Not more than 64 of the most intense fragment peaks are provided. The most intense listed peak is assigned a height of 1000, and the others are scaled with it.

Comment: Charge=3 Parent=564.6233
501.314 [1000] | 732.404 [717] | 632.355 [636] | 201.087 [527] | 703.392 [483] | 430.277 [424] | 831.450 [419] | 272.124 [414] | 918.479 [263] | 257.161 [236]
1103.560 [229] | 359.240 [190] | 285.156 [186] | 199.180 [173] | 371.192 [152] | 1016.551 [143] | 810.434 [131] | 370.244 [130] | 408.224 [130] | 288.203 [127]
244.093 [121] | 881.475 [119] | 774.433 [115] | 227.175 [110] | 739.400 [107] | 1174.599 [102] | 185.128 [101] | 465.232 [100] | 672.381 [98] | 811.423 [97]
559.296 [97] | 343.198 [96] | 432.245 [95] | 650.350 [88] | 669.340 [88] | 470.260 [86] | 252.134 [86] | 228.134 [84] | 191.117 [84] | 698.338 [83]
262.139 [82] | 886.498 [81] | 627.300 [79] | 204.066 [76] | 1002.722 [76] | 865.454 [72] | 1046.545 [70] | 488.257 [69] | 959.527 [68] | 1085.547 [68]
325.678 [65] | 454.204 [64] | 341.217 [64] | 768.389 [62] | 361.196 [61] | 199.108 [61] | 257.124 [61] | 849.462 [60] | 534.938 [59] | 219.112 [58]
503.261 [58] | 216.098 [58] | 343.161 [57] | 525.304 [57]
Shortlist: {"AEAVFAGGASGAAMAAALR": 0.99}
Modified residues: none
Molecular formula: C72H118N22O23S
Monoisotopic mass: 1690.8461 Da
Error: +1.2 ppm
Bond coverage: 15 of 18
Protein: Cysteine synthase/cystathionine beta-synthase family protein (CT1921, Q8KB68)
Measured neutral mass: 1690.848 Da
Residues whose order the peaks leave open: A1-E2, G8-A9, L18-R19
Annotation:
185.128 int(AL)
191.117 int(FA-28)
201.087 b2
216.098 int(GAS)
219.112 int(FA)
257.124 int(AGGA)
272.124 b3
288.203 y2
343.198 a4
359.240 y3
371.192 b4
430.277 y4
501.314 y5
632.355 y6
703.392 y7
774.433 y8
831.450 y9
918.479 y10
1046.545 y12
1085.547 y13-18
1103.560 y13
1174.599 y14

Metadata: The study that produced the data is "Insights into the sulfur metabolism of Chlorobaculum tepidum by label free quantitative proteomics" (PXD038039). Sample origin: Chlorobaculum tepidum TLS. Sample conditions: material: whole cell lysate; time: 40 hours post incubation. Digestion protease: trypsin. Fragmented by HCD.